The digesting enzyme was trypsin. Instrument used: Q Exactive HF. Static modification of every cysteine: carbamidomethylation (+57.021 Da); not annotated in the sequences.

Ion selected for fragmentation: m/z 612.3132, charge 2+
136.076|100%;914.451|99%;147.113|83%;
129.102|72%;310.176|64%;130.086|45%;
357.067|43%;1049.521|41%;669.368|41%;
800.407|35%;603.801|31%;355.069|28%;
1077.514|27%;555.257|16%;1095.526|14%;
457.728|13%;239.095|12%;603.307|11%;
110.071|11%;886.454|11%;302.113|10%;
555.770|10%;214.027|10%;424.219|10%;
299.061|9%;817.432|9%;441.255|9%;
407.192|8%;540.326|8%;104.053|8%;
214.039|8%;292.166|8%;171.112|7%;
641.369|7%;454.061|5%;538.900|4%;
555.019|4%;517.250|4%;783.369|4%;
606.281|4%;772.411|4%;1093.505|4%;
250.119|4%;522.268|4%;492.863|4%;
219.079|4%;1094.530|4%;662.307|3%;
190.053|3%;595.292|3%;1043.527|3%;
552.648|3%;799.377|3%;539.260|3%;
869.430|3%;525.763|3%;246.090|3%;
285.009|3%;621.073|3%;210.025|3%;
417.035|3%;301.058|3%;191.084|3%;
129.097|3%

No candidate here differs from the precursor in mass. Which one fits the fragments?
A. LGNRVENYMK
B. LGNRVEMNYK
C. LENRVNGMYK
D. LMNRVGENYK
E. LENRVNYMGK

B, namely LGNRVEMNYK.

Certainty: firm
Annotation: imm M = 104.053; y1-H2O = 129.102; y1-NH3 = 130.086; imm Y = 136.076; y1 = 147.113; b2 = 171.112; int MN = 246.090; y2-H2O = 292.166; y2 = 310.176; y3-NH3 = 407.192; y3 = 424.219; b4 = 441.255; b8 2+ = 457.728; b9 2+ = 539.260; b5 = 540.326; y4 = 555.257; y9 2+ = 555.770; prec-H2O 2+ = 603.307; prec-NH3 2+ = 603.801; a6 = 641.369; b6 = 669.368; a7 = 772.411; y6 = 783.369; b7 = 800.407; a8 = 886.454; b8 = 914.451; a9 = 1049.521; b9 = 1077.514; y9-NH3 = 1093.505